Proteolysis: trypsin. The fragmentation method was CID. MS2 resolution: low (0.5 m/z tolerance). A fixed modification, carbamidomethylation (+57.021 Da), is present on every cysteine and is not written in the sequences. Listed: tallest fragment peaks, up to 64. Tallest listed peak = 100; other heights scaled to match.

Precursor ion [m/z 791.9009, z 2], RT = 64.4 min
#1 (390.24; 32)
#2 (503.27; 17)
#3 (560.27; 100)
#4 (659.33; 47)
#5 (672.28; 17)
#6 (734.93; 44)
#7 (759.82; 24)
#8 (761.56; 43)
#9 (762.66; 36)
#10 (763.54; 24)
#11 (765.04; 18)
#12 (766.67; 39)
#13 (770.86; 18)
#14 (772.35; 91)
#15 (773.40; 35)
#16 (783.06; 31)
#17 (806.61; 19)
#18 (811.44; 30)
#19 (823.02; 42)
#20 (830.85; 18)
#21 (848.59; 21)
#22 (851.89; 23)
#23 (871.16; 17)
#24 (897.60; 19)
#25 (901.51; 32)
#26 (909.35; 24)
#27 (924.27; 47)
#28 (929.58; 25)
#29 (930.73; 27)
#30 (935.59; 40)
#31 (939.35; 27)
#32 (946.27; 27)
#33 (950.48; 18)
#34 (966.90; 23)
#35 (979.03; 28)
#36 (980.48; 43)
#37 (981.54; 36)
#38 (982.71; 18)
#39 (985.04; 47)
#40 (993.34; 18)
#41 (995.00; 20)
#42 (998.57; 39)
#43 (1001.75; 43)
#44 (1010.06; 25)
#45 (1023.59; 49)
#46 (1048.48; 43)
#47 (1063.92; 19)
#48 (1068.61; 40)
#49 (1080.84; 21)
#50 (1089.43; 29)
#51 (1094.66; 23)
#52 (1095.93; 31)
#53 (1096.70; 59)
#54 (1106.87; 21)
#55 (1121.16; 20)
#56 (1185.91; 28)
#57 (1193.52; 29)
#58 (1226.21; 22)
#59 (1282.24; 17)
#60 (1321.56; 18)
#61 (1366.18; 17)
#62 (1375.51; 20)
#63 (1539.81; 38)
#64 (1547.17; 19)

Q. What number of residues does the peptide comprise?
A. It contains 17 residues.

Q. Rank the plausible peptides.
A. [+43.0058]-ALGGFGSGAYVGLGASR, fairly high, 90%

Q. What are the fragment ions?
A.
y4 390.24
y5 503.27
y6 560.27
y7 659.33
b8-18 672.28
y16^2+ 734.93
b9 761.56
parent-18^2+ 783.06
b10 924.27
y10 950.48
b11 1023.59
y12 1094.66
b13 1193.52
b15 1321.56

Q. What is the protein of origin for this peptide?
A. Keratin, type II cytoskeletal 79 (Krt79, Q8VED5), residues 83 to 99.